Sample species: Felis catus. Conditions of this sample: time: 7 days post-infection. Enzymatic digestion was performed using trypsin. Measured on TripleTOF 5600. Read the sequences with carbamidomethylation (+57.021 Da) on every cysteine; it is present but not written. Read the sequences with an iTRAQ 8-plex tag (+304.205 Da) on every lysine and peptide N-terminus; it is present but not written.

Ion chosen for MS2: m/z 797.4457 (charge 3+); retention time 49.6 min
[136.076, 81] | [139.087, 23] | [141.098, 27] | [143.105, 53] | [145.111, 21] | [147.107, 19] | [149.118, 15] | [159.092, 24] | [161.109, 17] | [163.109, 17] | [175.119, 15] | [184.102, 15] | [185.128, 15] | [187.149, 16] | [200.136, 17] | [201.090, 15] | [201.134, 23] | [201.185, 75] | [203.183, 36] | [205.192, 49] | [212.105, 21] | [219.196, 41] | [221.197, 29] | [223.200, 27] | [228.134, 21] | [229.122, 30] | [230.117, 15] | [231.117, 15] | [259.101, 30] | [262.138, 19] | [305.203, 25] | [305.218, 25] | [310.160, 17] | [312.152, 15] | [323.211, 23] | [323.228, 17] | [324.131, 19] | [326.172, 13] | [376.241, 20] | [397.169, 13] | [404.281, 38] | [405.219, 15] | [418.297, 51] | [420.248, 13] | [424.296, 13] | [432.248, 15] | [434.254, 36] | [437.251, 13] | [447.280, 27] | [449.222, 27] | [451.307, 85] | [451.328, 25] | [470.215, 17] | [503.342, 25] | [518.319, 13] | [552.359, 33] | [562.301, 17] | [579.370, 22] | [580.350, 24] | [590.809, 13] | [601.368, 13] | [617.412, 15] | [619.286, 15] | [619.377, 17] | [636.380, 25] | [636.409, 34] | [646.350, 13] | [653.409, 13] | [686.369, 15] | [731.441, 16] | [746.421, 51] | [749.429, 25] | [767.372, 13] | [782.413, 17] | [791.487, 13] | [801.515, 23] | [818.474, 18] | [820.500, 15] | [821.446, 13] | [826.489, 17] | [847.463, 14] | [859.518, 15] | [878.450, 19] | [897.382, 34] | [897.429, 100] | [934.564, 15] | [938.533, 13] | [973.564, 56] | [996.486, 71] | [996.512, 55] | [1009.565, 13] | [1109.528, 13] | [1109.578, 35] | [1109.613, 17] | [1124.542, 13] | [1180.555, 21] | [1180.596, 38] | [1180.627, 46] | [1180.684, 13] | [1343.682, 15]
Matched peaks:
| m/z | ion |
|---|---|
| 579.37 | y2 +QK |
| 636.41 | y3 +G |
| 934.56 | y6 +ANI |
| 434.25 | b1 +E |
| 782.41 | b4 +QGY |
| 897.43 | b5 +D |
| 996.49 | b6 +V |
| 1109.58 | b7 +I |
| 1180.63 | b8 +A |
| 1343.68 | b9 +Y |
| 619.38 | y3-NH3 |
| 136.08 | immonium Y |
Sequences that fit:
- EQGYDVIAYLANIGQK | 0.99
Modified residues: only the fixed ones
Elemental formula: C94[13C]14H172N26[15N]2O32
Calculated monoisotopic mass: 2389.3103 Da
Error: +2.1 ppm
Share of listed intensity explained: 19%
Protein match: argininosuccinate synthase (ASS1, A0ABI7Y4R5)
Species: Felis catus
Neutral mass: 2389.315 Da
Residues whose order the peaks leave open: Q2-Y4, A11-I13, Q15-K16